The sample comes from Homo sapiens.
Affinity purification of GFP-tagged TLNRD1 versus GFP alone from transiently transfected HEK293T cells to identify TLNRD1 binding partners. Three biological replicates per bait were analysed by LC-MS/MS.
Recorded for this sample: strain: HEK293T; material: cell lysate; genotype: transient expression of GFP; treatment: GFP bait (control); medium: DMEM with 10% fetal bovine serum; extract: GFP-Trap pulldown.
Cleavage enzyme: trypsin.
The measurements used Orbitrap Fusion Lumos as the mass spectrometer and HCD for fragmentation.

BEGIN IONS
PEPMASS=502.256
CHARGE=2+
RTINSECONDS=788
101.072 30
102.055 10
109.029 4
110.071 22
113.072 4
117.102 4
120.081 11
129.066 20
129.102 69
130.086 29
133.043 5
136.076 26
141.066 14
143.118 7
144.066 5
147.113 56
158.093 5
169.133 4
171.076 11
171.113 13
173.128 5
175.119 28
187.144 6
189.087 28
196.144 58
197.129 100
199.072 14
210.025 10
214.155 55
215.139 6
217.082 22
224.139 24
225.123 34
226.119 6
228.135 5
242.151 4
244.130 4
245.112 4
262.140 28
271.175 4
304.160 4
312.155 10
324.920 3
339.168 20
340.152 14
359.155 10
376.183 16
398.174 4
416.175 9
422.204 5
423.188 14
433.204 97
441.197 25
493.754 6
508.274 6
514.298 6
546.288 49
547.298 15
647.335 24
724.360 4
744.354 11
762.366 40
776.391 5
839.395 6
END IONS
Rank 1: QLDTLGNDK, very high
Matched intensity: 72%; Protein: Keratin, type II cytoskeletal 4 (KRT4, P19013); Species: Homo sapiens; Neutral mass: 1002.497 Da; Order not shown by the fragments: Q1-L2
Ion assignments: 101.072: a1; 129.102: y1-H2O; 130.086: y1-NH3; 143.118: int LG-CO; 147.113: y1; 171.113: int LG; 187.144: int TL-CO; 189.087: int DT-CO; 197.129: int TL-H2O; 199.072: int DT-H2O; 214.155: a2; 215.139: int TL; 217.082: int DT; 224.139: b2-H2O; 225.123: b2-NH3; 242.151: b2; 244.130: y2-H2O; 245.112: y2-NH3; 262.140: y2; 339.168: b3-H2O; 340.152: b3-NH3; 359.155: y3-NH3; 376.183: y3; 416.175: y4-NH3; 433.204: y4; 441.197: b4-NH3; 546.288: y5; 647.335: y6; 724.360: b7-H2O; 744.354: y7-H2O; 762.366: y7; 839.395: b8-H2O